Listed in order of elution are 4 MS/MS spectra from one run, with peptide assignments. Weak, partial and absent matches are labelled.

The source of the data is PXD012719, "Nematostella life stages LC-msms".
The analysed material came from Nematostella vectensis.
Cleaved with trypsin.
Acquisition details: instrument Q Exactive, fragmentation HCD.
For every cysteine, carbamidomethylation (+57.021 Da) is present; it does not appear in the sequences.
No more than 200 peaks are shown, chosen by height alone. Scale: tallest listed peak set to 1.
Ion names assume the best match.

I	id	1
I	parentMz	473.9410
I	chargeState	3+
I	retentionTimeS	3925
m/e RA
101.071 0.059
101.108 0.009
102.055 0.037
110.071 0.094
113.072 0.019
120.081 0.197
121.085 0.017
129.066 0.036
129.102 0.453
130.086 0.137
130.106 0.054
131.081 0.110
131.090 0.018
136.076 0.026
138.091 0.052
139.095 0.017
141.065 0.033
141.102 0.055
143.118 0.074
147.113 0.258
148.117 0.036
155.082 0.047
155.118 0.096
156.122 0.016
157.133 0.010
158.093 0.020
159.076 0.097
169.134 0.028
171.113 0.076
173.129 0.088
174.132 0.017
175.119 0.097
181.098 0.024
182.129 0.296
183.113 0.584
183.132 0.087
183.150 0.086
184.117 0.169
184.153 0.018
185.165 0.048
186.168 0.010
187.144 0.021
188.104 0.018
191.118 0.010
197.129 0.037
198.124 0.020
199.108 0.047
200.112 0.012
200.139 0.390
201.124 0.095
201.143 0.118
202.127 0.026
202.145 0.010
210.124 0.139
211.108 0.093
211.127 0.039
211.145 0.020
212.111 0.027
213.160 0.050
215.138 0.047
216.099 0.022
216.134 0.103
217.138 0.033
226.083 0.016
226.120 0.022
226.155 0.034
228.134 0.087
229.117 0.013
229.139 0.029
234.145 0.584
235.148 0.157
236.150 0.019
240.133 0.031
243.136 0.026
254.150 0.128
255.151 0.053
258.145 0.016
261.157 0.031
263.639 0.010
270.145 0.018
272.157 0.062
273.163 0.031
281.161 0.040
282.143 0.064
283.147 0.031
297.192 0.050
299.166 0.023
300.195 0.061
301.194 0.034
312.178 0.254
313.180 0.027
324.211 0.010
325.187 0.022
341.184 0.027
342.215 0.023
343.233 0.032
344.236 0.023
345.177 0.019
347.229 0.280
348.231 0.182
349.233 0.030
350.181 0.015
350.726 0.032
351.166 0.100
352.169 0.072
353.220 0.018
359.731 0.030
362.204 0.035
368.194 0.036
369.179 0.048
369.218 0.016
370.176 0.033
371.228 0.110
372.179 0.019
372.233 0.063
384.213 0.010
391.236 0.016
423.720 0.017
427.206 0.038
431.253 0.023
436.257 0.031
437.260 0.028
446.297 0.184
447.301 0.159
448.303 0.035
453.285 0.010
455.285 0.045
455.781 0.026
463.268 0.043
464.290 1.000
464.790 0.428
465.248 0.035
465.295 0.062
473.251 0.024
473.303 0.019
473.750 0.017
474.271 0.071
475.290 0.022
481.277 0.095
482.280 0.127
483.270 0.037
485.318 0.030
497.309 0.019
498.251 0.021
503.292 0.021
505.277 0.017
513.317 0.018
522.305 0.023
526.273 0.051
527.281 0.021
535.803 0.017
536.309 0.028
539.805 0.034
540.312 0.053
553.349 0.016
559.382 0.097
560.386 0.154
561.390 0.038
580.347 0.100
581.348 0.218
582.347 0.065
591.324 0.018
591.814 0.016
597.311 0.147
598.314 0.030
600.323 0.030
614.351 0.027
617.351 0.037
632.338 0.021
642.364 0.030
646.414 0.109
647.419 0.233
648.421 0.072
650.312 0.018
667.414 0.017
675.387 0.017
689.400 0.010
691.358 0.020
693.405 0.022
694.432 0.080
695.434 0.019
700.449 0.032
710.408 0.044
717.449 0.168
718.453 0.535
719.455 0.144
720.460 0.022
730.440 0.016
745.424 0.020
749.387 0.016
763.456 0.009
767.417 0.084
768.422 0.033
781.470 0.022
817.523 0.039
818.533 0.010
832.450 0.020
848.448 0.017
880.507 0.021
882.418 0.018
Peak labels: no assignments
Possible peptides: unassigned
Neutral mass: 1418.801 Da

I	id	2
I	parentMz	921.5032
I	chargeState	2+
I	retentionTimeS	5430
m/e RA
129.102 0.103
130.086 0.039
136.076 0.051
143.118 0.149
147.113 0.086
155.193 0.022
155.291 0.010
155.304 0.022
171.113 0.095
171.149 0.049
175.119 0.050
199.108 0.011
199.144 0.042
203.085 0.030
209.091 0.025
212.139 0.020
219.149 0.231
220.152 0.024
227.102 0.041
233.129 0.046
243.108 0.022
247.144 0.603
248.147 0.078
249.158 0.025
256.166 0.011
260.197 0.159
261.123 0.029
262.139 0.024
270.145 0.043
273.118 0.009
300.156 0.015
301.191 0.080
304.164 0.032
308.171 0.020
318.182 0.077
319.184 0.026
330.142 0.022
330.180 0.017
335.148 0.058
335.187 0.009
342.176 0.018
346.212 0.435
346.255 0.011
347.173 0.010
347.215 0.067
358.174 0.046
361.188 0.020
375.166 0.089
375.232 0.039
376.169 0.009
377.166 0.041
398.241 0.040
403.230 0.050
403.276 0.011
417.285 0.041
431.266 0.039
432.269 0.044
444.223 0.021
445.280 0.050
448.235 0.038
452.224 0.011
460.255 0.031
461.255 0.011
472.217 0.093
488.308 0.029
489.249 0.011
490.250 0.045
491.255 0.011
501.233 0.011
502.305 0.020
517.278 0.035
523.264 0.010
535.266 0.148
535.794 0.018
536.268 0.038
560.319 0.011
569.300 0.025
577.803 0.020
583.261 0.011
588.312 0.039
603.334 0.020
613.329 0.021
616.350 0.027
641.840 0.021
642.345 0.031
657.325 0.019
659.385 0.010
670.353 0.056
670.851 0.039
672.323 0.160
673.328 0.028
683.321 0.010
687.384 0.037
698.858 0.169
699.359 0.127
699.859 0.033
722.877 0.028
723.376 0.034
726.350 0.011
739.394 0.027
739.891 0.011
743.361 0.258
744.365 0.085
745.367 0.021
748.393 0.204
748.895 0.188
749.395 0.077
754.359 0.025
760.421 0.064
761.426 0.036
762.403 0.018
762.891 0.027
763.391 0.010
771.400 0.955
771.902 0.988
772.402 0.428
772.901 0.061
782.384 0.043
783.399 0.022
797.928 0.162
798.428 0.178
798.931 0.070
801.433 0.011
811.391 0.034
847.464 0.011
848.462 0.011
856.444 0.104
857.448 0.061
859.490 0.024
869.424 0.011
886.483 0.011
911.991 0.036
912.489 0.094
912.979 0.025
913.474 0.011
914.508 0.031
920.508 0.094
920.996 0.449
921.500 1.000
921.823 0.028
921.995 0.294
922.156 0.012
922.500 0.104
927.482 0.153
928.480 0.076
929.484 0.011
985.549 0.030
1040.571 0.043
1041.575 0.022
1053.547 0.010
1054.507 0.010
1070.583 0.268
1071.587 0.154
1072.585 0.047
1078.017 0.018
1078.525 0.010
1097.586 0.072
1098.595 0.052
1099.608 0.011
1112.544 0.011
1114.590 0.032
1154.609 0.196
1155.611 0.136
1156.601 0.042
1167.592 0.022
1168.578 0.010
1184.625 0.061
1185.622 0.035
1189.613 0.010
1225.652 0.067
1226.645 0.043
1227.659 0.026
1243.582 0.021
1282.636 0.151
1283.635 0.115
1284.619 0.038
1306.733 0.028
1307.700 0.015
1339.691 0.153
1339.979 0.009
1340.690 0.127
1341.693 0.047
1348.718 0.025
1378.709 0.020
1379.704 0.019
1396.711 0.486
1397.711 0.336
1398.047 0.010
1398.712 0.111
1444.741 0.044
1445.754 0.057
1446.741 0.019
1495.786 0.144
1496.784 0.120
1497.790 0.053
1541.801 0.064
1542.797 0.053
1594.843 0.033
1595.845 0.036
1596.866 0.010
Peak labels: y(1) 175.119, y(2) 335.148, y(3) 448.235, y(4) 535.266, y(5) 672.323, y(6) 743.361, y(7) 856.444, y(8) 927.482, y(9) 1040.571, y(10) 1097.586, y(11) 1154.609, y(11)(2+) 577.803, y(12) 1225.652, y(12)(2+) 613.329, y(13)(2+) 641.840, y(14) 1339.691, y(14)(2+) 670.353, y(15) 1396.711, y(15)(2+) 698.858, y(16) 1495.786, y(16)(2+) 748.393, y(17) 1594.843, y(17)(2+) 797.928, y(18)(2+) 847.464, b(2) 247.144, b(3) 346.212, b(4) 445.280, b(5) 502.305, b(7) 616.350, b(8) 687.384, b(10) 801.433, b(11) 914.508, b(12) 985.549, b(15) 1306.733, y(11)-17(2+) 569.300, y(15)-18 1378.709, y(16)-18(2+) 739.394, a(2) 219.149, a(4) 417.285, a(8) 659.385, p-18(2+) 911.991, p-17(2+) 912.489, p(2+) 920.996, int. GL-28 143.118, int. GL 171.113, int. VV-28 171.149, int. VV 199.144, int. GGGA 243.108, int. VVG 256.166, a(2) isotope 220.152, b(2) isotope 248.147, b(3) isotope 347.215, y(4) isotope 536.268, y(13)(2+) isotope 642.345, y(14)(2+) isotope 670.851, y(5) isotope 673.328, y(15)(2+) isotope 699.359, y(15)(2+) 2nd isotope 699.859, y(16)-18(2+) isotope 739.891, y(6) isotope 744.365, y(6) 2nd isotope 745.367, y(16)(2+) isotope 748.895, y(16)(2+) 2nd isotope 749.395, y(17)(2+) isotope 798.428, y(17)(2+) 2nd isotope 798.931, y(7) isotope 857.448, p(2+) isotope 921.500, p(2+) 2nd isotope 921.995, p(2+) 3rd isotope 922.500, y(8) isotope 928.480, y(8) 2nd isotope 929.484, y(9) isotope 1041.575, y(10) isotope 1098.595, y(10) 2nd isotope 1099.608, y(11) isotope 1155.611, y(12) isotope 1226.645, y(12) 2nd isotope 1227.659, y(14) isotope 1340.690, y(14) 2nd isotope 1341.693, y(15)-18 isotope 1379.704, y(15) isotope 1397.711, y(15) 2nd isotope 1398.712, y(16) isotope 1496.784, y(16) 2nd isotope 1497.790, y(17) isotope 1595.845
Possible peptides:
- FVVVGGGAGGLAIAHSLCR at M+1 (0.90)
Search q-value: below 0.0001; Protein: Sulfide:quinone oxidoreductase, mitochondrial (NEMVEDRAFT_v1g157740, A7REX4); Residues: 31-49; Neutral mass: 1840.992 Da (M+1 peak); Residues whose order the peaks leave open: none

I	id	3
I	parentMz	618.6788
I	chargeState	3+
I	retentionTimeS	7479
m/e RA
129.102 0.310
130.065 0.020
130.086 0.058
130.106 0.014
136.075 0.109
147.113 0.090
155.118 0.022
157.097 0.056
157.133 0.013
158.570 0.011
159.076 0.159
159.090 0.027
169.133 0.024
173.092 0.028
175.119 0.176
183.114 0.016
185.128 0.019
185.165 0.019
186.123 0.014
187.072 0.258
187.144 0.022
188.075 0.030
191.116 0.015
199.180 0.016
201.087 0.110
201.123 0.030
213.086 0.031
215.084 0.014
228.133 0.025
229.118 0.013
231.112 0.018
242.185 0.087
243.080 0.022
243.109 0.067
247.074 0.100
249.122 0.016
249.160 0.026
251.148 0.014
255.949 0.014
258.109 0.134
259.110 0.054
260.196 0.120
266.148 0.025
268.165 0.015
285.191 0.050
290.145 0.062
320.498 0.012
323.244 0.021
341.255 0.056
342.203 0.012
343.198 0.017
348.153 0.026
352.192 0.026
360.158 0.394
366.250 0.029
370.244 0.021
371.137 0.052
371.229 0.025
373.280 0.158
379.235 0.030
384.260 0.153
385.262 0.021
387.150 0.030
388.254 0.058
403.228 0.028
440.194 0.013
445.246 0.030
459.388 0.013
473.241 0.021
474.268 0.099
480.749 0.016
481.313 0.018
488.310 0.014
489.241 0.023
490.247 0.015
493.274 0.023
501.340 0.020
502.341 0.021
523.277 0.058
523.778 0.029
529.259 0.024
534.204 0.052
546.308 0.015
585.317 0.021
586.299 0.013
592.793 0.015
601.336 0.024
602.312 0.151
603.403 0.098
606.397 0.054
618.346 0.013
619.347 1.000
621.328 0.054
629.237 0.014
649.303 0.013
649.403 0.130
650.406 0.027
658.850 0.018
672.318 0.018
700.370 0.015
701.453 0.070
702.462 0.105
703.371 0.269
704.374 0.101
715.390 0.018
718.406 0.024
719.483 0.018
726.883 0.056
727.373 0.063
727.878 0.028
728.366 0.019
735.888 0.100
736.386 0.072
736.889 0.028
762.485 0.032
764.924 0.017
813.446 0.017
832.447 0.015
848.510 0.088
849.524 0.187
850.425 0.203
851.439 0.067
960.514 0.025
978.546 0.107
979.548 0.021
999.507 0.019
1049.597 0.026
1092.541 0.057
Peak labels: y(1) 175.119, y(2) 290.145, y(3) 403.228, y(4) 474.268, y(6) 703.371, y(6)(2+) 352.192, y(9) 1092.541, y(13)(2+) 735.888, b(1) 157.097, b(2) 285.191, b(3) 384.260, b(4) 481.313, b(6) 649.403, b(7) 762.485, y(8)-18(2+) 480.749, y(13)-18(2+) 726.883, y(13)-17(2+) 727.373, b(2)-17 268.165, b(3)-18 366.250, a(1) 129.102, int. PPA 266.148, int. PPAI 379.235, int. PPAIN 493.274, a(1) isotope 130.106, b(3) isotope 385.262, b(6) isotope 650.406, y(6) isotope 704.374, y(13)-17(2+) isotope 727.878, y(13)(2+) isotope 736.386, y(13)(2+) 2nd isotope 736.889
Possible peptides:
- (+43.01)-LKVPPAINQFTQALDR (0.90)
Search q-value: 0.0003; Protein: 60S ribosomal protein L7a (NEMVEDRAFT_v1g236492, A7RN14); Residues: 74-89; Neutral mass: 1853.015 Da; Residues whose order the peaks leave open: P5-A6, N8-F10, T11-Q12

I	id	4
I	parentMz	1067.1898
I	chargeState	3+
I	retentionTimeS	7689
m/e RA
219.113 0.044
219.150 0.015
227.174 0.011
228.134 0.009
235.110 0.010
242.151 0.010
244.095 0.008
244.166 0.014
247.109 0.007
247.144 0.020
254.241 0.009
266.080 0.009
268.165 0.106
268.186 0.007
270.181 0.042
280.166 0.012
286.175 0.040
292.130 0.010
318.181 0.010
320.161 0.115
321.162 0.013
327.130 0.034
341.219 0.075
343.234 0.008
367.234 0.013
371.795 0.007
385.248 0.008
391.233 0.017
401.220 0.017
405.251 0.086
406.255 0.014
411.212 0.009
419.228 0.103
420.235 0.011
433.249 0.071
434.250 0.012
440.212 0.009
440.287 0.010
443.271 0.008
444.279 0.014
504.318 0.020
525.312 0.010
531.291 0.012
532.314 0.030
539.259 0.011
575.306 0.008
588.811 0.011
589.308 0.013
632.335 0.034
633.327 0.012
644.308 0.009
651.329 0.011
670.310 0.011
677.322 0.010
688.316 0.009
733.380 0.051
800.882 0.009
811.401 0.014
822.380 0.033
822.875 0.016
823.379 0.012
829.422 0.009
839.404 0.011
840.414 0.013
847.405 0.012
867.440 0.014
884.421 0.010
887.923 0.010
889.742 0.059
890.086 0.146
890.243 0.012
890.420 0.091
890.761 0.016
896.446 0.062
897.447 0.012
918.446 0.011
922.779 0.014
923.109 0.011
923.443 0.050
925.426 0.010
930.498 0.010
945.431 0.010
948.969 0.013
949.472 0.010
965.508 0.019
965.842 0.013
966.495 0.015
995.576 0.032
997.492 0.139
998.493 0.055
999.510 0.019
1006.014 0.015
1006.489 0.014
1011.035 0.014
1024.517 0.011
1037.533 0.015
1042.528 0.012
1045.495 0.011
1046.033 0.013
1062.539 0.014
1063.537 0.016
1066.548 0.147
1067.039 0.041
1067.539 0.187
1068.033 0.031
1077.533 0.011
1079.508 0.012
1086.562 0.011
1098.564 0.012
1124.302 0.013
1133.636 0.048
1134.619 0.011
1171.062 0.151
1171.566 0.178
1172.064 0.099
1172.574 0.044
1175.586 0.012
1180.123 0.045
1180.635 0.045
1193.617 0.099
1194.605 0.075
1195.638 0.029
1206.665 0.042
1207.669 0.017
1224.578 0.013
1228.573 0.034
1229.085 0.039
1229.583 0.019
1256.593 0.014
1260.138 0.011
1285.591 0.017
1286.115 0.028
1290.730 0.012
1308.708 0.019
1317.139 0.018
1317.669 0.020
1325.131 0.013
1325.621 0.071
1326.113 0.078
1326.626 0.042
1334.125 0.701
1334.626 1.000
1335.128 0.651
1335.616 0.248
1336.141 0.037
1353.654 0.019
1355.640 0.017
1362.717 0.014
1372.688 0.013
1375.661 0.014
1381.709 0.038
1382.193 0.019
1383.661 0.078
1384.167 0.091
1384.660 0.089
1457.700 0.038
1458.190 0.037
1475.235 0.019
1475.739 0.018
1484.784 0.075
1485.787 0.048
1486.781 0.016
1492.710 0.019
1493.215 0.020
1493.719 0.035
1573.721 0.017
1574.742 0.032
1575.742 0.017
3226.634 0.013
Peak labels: y(10) 1133.636, y(12) 1362.717, y(15)(2+) 867.440, y(16)(2+) 948.969, y(18)(2+) 1062.539, y(20)(2+) 1171.062, y(21)(2+) 1228.573, y(22)(2+) 1285.591, y(23)(2+) 1334.125, y(24)(2+) 1383.661, y(26)(2+) 1492.710, b(3) 286.175, b(4) 433.249, b(5) 532.314, y(5)-17 575.306, y(17)-17(2+) 997.492, y(23)-18(2+) 1325.131, y(23)-17(2+) 1325.621, b(3)-18 268.165, b(8)-18 840.414, a(4) 405.251, a(5) 504.318, int. AF 219.113, int. FV-28 219.150, int. LI 227.174, int. LN 228.134, int. EN 244.095, int. FV 247.144, int. SGF 292.130, int. AFV 318.181, int. TAF 320.161, int. PND 327.130, int. TAFV 419.228, int. TAF isotope 321.162, a(4) isotope 406.255, int. TAFV isotope 420.235, b(4) isotope 434.250, y(16)(2+) isotope 949.472, y(20)(2+) isotope 1171.566, y(20)(2+) 2nd isotope 1172.064, y(20)(2+) 3rd isotope 1172.574, y(21)(2+) isotope 1229.085, y(21)(2+) 2nd isotope 1229.583, y(23)-17(2+) isotope 1326.113, y(23)(2+) isotope 1334.626, y(23)(2+) 2nd isotope 1335.128, y(24)(2+) isotope 1384.167, y(24)(2+) 2nd isotope 1384.660, y(26)(2+) isotope 1493.215, y(26)(2+) 2nd isotope 1493.719
Possible peptides:
- ITAFVPNDGCLNYIEENDEVLISGFGRR at M+1 (0.90)
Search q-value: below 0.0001; Protein: Small ribosomal subunit protein uS12 (NEMVEDRAFT_v1g177191, A7RFJ1); Residues: 81-108; Neutral mass: 3198.548 Da (M+1 peak); Residues whose order the peaks leave open: I1-T2, G9-C10, L11-N12, I14-E16, N17-D18, E19-R28